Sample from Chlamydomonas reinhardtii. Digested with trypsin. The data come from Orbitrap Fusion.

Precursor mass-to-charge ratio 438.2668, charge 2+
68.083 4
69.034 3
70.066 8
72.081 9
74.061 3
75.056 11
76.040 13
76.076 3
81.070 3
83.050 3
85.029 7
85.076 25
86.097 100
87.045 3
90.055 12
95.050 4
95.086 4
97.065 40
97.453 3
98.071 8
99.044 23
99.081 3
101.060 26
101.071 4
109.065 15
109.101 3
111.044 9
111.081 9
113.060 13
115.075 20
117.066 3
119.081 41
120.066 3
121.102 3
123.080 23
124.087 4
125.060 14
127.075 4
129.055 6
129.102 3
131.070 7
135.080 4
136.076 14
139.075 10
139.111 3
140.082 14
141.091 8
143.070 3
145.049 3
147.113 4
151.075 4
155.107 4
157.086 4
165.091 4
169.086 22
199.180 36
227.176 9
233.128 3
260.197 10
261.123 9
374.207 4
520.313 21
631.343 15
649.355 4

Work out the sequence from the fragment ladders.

A precursor at m/z 438.2668 with charge 2+ means a neutral mass of 874.519 Da.

Here is the y series, read from the C-terminus and starting from water plus a proton (19.018):
y1 147.113: +128.095 = K
y2 260.197: +113.084 = L/I
y4 520.313: +260.116 = perhaps L/I + M(+15.99), or P + Y (order unknown)
y5 649.355: +129.042 = E
Step from the final y ion to the whole peptide (MH+): 226.17 = a mass that would fit L/I + L/I

So far the sequence reads (226.17 Da)E(260.116 Da)LK, with masses in place of the unread parts. Any L could be I.

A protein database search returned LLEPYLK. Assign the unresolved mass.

- LL: calculated 226.168, observed 226.17
- PY: calculated 260.116, observed 260.116
The peptide's calculated mass is 874.516 Da.

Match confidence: 90%
Annotation: imm(P) at 70.066, imm(L/I) at 86.097, y1-18 at 129.102, imm(Y) at 136.076, y1 at 147.113, a2 at 199.180, b2 at 227.176, y2 at 260.197, PYL internal at 374.207, y4 at 520.313, y5-18 at 631.343, y5 at 649.355